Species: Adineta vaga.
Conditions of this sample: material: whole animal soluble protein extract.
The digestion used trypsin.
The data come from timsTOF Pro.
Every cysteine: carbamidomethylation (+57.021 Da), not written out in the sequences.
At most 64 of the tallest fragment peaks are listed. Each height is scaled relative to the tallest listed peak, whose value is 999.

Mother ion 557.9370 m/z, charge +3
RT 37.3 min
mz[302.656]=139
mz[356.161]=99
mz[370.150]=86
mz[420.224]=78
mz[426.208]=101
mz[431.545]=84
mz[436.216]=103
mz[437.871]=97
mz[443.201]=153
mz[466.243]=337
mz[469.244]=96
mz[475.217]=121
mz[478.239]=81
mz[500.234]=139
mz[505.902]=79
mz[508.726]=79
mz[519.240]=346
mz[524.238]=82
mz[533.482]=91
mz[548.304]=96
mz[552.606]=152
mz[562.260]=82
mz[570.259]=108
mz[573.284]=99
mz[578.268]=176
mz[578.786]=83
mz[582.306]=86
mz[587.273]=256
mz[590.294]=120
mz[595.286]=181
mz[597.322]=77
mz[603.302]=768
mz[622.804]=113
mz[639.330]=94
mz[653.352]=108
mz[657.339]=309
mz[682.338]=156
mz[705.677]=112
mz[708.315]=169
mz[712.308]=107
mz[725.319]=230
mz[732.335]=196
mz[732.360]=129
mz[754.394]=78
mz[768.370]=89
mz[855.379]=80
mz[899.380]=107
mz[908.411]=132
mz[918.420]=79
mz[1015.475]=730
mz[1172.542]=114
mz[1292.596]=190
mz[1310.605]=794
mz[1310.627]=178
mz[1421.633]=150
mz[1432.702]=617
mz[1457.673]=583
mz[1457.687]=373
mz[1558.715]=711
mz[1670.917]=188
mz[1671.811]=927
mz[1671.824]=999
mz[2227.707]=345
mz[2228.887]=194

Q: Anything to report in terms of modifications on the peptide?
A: No modification to report.

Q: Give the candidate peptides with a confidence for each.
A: LTFHGTPWEHYQR 0.99

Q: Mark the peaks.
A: 466.243: y3 | 578.268: y9-H2O²⁺ | 587.273: y9²⁺ | 603.302: y4 | 639.330: b6-H2O | 657.339: b6 | 732.335: y5 | 754.394: b7 | 918.420: y6 | 1015.475: y7 | 1292.596: y10-H2O | 1310.605: y10 | 1457.673: y11 | 1558.715: y12 | 1671.811: precursor

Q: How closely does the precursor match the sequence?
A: Theory gives m/z 557.9391; the error is then -3.7 ppm.

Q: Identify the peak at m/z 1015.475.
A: It is y7 at m/z 1015.475: the last 7 residues (PWEHYQR), charge 1+.

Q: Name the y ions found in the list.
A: y3, y4, y5, y6, y7, y9, y10, y11 and y12.